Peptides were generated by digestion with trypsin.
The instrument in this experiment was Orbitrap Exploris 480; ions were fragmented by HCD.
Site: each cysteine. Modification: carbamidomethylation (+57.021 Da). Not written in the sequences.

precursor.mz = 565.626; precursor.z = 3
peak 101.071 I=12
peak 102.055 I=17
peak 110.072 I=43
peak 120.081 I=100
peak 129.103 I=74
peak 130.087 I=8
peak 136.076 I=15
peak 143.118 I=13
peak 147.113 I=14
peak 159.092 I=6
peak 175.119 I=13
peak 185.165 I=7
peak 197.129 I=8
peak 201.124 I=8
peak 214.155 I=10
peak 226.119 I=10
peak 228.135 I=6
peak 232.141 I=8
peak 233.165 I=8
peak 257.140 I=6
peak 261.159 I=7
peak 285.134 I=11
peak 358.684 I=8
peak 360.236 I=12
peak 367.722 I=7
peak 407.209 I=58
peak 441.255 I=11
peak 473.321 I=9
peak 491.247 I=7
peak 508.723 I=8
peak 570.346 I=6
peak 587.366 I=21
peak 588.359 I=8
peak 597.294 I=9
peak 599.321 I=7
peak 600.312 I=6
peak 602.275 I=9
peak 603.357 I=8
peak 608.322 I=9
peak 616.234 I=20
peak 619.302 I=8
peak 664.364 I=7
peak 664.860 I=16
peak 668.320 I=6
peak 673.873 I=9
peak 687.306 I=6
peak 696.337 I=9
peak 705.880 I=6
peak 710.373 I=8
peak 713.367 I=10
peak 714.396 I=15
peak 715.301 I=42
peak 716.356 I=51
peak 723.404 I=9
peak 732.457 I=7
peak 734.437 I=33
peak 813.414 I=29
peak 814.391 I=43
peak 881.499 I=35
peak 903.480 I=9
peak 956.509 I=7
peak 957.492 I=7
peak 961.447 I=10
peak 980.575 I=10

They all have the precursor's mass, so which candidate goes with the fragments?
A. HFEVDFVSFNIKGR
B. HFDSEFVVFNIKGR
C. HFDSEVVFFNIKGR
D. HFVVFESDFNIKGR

Chosen: C (HFDSEVVFFNIKGR). Matched b and y ions per candidate: 11 for A, 12 for B, 16 for C and 11 for D.

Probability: 99%
Peak assignments: 175.119 y1, 232.141 y2, 360.236 y3, 473.321 y4, 587.366 y5, 734.437 y6, 367.722 y6^2+, 881.499 y7, 441.255 y7^2+, 980.575 y8, 705.880 y12^2+, 285.134 b2, 616.234 b5, 715.301 b6, 961.447 b8, 668.320 b11^2+, 570.346 y5-17, 257.140 a2, 228.135 internal NI, 102.055 immonium E, 110.072 immonium H, 120.081 immonium F